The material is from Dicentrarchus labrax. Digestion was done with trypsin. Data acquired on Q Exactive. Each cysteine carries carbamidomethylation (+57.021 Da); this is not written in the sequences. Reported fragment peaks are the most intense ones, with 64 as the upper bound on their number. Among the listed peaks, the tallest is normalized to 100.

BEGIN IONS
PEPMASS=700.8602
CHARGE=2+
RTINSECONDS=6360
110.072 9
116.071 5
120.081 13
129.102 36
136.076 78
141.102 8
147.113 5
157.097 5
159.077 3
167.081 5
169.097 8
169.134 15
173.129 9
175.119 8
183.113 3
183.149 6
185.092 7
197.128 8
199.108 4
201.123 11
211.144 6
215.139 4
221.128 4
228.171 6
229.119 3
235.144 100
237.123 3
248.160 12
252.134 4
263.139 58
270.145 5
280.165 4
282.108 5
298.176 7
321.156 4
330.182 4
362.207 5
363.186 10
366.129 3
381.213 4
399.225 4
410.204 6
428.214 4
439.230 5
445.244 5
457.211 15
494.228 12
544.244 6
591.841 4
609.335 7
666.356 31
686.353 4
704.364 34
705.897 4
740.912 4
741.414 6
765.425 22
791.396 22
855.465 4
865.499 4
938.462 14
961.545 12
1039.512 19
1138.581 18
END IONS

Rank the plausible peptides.
YVVTFSPLMDTK (confidence 99%)

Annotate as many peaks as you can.
Imm-F = 120.081 | y1-H2O = 129.102 | Imm-Y = 136.076 | y1 = 147.113 | SP-CO internal = 157.097 | SP-H2O internal = 167.081 | VT-CO internal = 173.129 | VT-H2O internal = 183.113 | PL-CO internal = 183.149 | SP internal = 185.092 | VT internal = 201.123 | PL internal = 211.144 | a2 = 235.144 | y2 = 248.160 | b2 = 263.139 | SPL-H2O internal = 280.165 | SPL internal = 298.176 | b3 = 362.207 | y3 = 363.186 | b4-H2O = 445.244 | PLMD internal = 457.211 | y4 = 494.228 | y6-H2O = 686.353 | y6 = 704.364 | y7 = 791.396 | y8 = 938.462 | y9 = 1039.512 | y10 = 1138.581

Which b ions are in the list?
b2 and b3.